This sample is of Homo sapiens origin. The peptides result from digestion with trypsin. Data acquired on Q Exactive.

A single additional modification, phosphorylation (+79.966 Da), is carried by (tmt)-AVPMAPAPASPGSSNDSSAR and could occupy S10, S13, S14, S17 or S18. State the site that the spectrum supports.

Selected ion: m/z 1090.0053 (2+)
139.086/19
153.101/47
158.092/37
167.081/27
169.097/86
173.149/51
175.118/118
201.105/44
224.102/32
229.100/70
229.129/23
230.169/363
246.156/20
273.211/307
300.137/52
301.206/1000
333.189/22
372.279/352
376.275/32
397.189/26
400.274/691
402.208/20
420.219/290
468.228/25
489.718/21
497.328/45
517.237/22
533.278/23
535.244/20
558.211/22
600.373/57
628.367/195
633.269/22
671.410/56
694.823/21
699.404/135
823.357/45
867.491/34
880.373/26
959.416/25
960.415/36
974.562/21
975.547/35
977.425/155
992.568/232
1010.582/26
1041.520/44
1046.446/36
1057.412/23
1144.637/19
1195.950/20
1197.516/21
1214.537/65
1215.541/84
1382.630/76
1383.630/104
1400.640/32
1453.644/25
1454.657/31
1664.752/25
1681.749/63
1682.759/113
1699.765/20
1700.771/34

The modification lies on S10, hence (tmt)-AVPMAPAPAS(ph)PGSSNDSSAR. y8 at 823.357, y9 at 880.373 and y10 at 977.425 will fit S10 but will not fit S13. A fit to y8 at 823.357, y9 at 880.373 and y10 at 977.425 is obtained with S10 and not with S14. Supporting ion data: y4 at 420.219, y8 at 823.357 and y10 at 977.425. Fit: S10, not S17.

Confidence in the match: confident, 99%
What each peak is:
y1 175.118
y2 246.156
y3 333.189
y4 420.219
y5 535.244
y8 823.357
y9 880.373
y10 977.425
b1 301.206
b2 400.274
b3 497.328
b4 628.367
b5 699.404
b7 867.491
y1-NH3 158.092
y2-NH3 229.129
y4-H2O 402.208
y5-H2O 517.237
y10-H2O 959.416
y11-H3PO4 1046.446
y13-H3PO4 1214.537
y15-H3PO4 1382.630
y18-H3PO4 1681.749
a1 273.211
a2 372.279
a4 600.373
a5 671.410
int. AP 169.097
int. PM-CO 201.105
int. PM 229.100
int. PMA 300.137
int. PMAP 397.189
int. PMAPA 468.228
int. PGSSND 558.211
intact tag 230.169
y13-H3PO4 iso1 1215.541
y15-H3PO4 iso1 1383.630
y18-H3PO4 iso1 1682.759